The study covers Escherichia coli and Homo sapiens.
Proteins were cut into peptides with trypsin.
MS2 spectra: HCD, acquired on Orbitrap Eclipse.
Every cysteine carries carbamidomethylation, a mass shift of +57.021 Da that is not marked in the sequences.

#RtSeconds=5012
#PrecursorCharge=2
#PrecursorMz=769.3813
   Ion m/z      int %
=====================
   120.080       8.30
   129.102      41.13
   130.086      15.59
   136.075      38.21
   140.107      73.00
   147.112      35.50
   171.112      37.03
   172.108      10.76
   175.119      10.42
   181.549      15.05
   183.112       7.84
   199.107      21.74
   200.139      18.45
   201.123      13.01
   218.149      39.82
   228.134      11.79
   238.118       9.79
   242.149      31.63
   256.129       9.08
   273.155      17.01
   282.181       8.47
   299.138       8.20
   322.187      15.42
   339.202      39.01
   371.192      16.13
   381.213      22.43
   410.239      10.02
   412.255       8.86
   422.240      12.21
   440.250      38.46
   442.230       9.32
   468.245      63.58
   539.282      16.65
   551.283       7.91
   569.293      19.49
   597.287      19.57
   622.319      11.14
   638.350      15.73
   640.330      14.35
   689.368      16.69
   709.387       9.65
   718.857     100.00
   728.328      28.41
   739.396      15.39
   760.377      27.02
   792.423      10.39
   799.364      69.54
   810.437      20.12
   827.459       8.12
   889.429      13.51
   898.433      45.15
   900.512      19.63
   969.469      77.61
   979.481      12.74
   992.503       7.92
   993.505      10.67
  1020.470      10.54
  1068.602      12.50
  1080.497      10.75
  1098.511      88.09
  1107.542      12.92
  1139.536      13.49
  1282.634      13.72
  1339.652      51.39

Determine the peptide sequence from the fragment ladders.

Precursor m/z = 769.3813, charge = 2+, neutral mass = 1536.748 Da.

y ions in order from the C-terminus, measured from water plus a proton (19.018):
y1 147.112: +128.094 = K
y2 218.149: +71.037 = A
y3 381.213: +163.064 = Y
y4 468.245: +87.032 = S
y5 597.287: +129.042 = E
y6 728.328: +131.041 = M
y7 799.364: +71.036 = A
y8 898.433: +99.069 = V
y9 969.469: +71.036 = A
y10 1098.511: +129.042 = E
y(n) 1282.634: +184.123 = a gap, perhaps A + L/I
y(n) 1339.652: +57.018 = G
Subtract the last y ion from the whole peptide (MH+): 198.10 = a gap, perhaps P + T

The b-ion series, read from the N-terminus, with a start of 1.007 (one proton):
b2 199.107: +198.100 = a gap, perhaps P + T
b3 256.129: +57.022 = G
b(n) 440.250: +184.121 = a gap, perhaps A + L/I
b(n) 569.293: +129.043 = E
b(n) 640.330: +71.037 = A
b(n) 739.396: +99.066 = V
b(n) 810.437: +71.041 = A

So far the sequence reads <gap 198.100>G<gap 184.121>EAVAMESYAK, with masses in place of the unread parts.

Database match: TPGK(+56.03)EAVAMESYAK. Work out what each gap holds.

198.100 = TP (calculated 198.100)
184.121 = K(+56.03) (calculated 184.121)
The whole peptide comes to 1536.749 Da, against 1536.748 measured.

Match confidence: highly likely, 90%
Assigned peaks: 129.102 is y1-H2O, 130.086 is y1-NH3, 136.075 is Imm-Y, 147.112 is y1, 171.112 is a2, 199.107 is b2, 200.139 is y2-H2O, 201.123 is y2-NH3, 218.149 is y2, 228.134 is a3, 238.118 is b3-H2O, 242.149 is internal GK(+56.03), 256.129 is b3, 339.202 is internal PGK(+56.03), 371.192 is internal GK(+56.03)E, 381.213 is y3, 412.255 is a4, 422.240 is b4-H2O, 440.250 is b4, 442.230 is internal GK(+56.03)EA, 468.245 is y4, 539.282 is internal PGK(+56.03)EA, 551.283 is b5-H2O, 569.293 is b5, 597.287 is y5, 622.319 is b6-H2O, 638.350 is internal PGK(+56.03)EAV, 640.330 is b6, 718.857 is y13++, 728.328 is y6, 739.396 is b7, 760.377 is precursor-H2O++, 792.423 is b8-H2O, 799.364 is y7, 810.437 is b8, 898.433 is y8, 969.469 is y9, 1080.497 is y10-H2O, 1098.511 is y10, 1139.536 is b11-H2O, 1282.634 is y11, 1339.652 is y12